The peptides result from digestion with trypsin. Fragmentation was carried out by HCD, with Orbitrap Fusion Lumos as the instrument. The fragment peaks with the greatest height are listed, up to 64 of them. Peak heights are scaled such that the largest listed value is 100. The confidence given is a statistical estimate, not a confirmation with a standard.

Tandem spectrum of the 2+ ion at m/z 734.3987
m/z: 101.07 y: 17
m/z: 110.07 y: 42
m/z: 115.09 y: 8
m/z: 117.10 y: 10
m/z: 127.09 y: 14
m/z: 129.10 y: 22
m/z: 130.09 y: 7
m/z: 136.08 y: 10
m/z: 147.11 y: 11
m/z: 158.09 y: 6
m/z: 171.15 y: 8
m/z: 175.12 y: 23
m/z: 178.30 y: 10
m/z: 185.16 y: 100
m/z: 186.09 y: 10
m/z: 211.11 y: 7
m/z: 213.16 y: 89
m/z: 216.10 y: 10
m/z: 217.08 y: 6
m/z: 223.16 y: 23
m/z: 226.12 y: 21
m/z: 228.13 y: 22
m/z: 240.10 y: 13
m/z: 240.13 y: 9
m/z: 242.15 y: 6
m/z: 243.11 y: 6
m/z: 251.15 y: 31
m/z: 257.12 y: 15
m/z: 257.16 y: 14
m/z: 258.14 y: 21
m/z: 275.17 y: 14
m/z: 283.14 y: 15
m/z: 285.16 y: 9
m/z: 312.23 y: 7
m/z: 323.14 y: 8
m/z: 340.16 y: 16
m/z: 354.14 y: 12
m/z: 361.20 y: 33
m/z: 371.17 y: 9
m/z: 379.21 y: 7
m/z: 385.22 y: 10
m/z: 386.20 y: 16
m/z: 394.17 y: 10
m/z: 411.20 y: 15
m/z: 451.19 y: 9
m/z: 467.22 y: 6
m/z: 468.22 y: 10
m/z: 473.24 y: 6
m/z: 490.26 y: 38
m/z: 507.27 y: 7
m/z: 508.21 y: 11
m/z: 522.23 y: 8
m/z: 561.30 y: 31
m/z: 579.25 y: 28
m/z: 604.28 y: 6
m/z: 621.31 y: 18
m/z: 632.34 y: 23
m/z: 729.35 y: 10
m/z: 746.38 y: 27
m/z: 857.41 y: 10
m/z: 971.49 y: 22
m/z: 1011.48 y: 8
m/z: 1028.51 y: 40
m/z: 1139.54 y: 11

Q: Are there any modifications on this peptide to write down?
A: Negative.

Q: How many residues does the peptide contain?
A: Length: 14 residues.

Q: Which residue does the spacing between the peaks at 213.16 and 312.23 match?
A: It works out to 99.07, which fits valine (V) (residue mass 99.07).

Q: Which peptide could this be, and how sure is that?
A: IVVQGPQNAASQQK
Match confidence: confident, 99%

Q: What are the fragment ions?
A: 101.07 = Imm-Q; 129.10 = y1-18; 130.09 = y1-17; 147.11 = y1; 158.09 = internal-QG-28; 185.16 = a2; 186.09 = internal-QG; 213.16 = b2; 216.10 = internal-SQ; 226.12 = internal-PQ; 228.13 = internal-VQ; 243.11 = internal-QN; 257.12 = internal-QQ; 257.16 = y2-18; 258.14 = y2-17; 275.17 = y2; 283.14 = internal-QGP; 285.16 = internal-VQG; 312.23 = b3; 340.16 = internal-PQN; 385.22 = y3-18; 386.20 = y3-17; 411.20 = internal-QGPQ; 473.24 = y4-17; 490.26 = y4; 561.30 = y5; 632.34 = y6; 729.35 = y7-17; 746.38 = y7; 857.41 = y8-17; 971.49 = y9; 1011.48 = y10-17; 1028.51 = y10; 1139.54 = y11-17

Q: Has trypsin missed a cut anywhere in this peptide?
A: No, none.

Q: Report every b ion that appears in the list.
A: b2 and b3.